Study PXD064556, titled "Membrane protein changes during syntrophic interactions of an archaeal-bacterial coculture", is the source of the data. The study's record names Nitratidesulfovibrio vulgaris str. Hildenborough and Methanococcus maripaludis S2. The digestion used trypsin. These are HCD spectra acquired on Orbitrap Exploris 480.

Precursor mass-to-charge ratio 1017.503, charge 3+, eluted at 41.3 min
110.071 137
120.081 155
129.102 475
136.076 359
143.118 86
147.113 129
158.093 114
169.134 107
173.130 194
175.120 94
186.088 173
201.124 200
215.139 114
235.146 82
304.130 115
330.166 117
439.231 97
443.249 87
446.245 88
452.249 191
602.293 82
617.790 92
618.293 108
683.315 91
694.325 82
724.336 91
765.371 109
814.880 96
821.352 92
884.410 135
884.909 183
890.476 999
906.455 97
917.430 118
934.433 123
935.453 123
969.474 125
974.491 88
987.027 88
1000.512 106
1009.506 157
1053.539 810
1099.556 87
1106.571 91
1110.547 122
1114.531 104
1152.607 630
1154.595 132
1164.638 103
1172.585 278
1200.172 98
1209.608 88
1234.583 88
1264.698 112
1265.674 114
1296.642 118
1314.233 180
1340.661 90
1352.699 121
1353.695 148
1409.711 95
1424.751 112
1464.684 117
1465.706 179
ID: NAGSQTFDIGKDMVYASIVYPNQVSAFK
Match probability: 90%
Alternatives: none
Formula: C137H208N34O43S; Calculated mass: 3049.4855 Da; Matched intensity: 59%; Bond coverage: 13 of 27; Precursor neutral mass: 3049.487 Da; Order not fixed by the main ion series: N1-A2, G3-D8, G10-D12, Y15-A16, P21-V24, S25-F27
Ions assigned: y8 = 890.476 | y9 = 1053.539 | y10 = 1152.607 | y1-18 = 129.102 | imm. Y = 136.076 | internal SI = 201.124 | internal SI-28 = 173.130 | y4 = 452.249 | b17-17^2 = 884.909 | b2 = 186.088 | imm. F = 120.081 | y12 M+1 = 1353.695 | b17-18^2 = 884.410 | y1 = 147.113 | b9 = 934.433 | y12 = 1352.699 | b14 = 1464.684 | y11 = 1265.674 | a2 = 158.093 | b12^2 M+1 = 618.293 | internal PNQV = 439.231 | b8 = 821.352 | b12^2 = 617.790 | b13^2 = 683.315 | y20-18^2 = 1106.571 | b14-17^2 = 724.336 | b12 = 1234.583